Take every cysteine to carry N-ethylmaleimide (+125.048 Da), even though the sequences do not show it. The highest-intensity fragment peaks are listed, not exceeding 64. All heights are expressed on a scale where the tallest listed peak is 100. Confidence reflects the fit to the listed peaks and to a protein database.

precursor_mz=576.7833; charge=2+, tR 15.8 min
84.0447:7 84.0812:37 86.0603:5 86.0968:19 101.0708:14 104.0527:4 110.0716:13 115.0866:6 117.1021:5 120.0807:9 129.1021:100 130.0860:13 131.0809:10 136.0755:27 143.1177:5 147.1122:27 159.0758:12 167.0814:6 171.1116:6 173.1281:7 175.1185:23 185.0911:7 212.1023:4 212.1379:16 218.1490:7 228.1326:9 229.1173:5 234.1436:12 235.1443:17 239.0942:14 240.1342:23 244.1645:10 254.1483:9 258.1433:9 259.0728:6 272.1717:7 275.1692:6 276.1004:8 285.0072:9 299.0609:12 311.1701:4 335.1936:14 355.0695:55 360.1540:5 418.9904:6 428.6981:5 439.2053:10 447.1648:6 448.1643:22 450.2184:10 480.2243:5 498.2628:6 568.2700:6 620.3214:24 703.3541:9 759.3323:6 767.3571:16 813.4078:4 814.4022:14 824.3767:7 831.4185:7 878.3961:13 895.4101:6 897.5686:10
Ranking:
- GTVQM[Oxidation]GLDTSK (firm)
Modified residues: oxidation on M5; Chemical formula: C46H81N13O19S; Calculated mass: 1151.5492 Da; Mass error: +2.4 ppm; Cleavages seen: 8 of 10; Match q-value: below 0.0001; Source protein: Perilipin 4 (Plin4, M0R7S5); Measured neutral mass: 1151.552 Da; Stretches of unproven order: G1-T2, G6-L7
Fragment ions: 84.04 imm Q-NH3, 84.08 imm K-NH3, 86.10 imm L/I, 101.07 imm Q, 104.05 imm M, 129.10 y1-H2O, 130.09 y1-NH3, 131.08 a2, 147.11 y1, 159.08 b2, 234.14 y2, 240.13 b3-H2O, 258.14 b3, 335.19 y3, 439.21 y8-H2O^2+, 450.22 y4, 568.27 precursor-NH3^2+, 620.32 y6, 703.35 y7-CH4SO, 767.36 y7, 831.42 y8-CH4SO, 878.40 y8-NH3, 895.41 y8

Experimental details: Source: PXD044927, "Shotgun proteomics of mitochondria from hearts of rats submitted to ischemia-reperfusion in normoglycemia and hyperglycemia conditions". The sample derives from Rattus norvegicus. The sample: material: cardiac mitochondria; treatment: ex vivo ischemia-reperfusion; medium: hyperglycemic Krebs-Henseleit buffer. Protein cleavage by trypsin. The instrument in this experiment was Q Exactive HF.